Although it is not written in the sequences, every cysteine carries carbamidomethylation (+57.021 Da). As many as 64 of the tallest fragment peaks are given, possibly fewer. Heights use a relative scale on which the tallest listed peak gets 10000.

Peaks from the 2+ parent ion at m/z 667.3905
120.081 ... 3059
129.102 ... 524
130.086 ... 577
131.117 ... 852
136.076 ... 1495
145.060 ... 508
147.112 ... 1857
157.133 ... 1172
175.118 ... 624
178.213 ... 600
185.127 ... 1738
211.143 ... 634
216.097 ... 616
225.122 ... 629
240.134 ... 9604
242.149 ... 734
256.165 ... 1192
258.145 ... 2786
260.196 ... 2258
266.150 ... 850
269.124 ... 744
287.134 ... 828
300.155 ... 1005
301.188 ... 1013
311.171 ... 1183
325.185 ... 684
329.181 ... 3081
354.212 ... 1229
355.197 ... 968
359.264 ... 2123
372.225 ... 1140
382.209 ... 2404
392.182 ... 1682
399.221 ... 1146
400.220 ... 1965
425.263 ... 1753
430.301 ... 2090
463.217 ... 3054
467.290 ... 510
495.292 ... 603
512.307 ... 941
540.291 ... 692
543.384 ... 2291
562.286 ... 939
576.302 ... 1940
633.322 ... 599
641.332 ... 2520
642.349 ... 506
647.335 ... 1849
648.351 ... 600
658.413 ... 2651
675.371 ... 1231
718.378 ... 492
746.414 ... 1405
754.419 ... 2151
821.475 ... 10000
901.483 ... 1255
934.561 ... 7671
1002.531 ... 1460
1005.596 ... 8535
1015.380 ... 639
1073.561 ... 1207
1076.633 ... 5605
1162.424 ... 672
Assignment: GSLAALYDLAVLK (secure, 99%)
Modified residues: none
Formula: C62H104N14O18
Mass error: +0.9 ppm
Bonds covered: 11 of 12
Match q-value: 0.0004
Peak annotations: 129.102 y1-H2O, 130.086 y1-NH3, 136.076 Imm-Y, 145.060 b2, 147.112 y1, 157.133 internal-LA-CO, 185.127 internal-LA, 240.134 b3-H2O, 256.165 internal-LAA, 258.145 b3, 260.196 y2, 300.155 internal-DLA, 301.188 a4, 311.171 b4-H2O, 329.181 b4, 359.264 y3, 372.225 a5, 382.209 b5-H2O, 392.182 internal-LYD, 399.221 internal-DLAV, 400.220 b5, 430.301 y4, 463.217 internal-ALYD, 495.292 b6-H2O, 543.384 y5, 658.413 y6, 821.475 y7, 934.561 y8, 1005.596 y9, 1076.633 y10

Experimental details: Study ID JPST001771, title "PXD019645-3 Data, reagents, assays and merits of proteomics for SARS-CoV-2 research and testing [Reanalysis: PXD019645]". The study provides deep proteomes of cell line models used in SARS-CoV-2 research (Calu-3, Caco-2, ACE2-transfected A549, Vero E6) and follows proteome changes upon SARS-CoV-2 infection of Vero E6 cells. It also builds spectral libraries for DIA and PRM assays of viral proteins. The sample: material: cells. Digestion of the proteins employed trypsin. MS used: Orbitrap Fusion Lumos.